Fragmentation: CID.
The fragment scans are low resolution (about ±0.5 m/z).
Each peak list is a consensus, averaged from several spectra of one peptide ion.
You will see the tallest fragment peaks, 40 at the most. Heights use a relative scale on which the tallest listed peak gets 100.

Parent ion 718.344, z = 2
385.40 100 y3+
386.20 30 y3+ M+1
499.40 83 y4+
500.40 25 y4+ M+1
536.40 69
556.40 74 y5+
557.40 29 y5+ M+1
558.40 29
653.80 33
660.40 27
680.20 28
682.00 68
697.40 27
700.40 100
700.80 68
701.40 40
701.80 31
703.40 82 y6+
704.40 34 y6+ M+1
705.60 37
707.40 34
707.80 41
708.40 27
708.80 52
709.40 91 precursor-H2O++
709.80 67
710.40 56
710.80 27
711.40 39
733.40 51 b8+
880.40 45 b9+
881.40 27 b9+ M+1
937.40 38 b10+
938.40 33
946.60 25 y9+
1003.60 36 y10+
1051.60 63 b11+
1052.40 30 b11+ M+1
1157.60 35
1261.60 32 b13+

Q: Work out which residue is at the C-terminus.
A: R, arginine.

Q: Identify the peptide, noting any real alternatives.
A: [Acetyl]-STTTGGGEFGNPLR
Certainty: 0.99

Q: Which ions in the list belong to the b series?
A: b8, b9, b10, b11 and b13.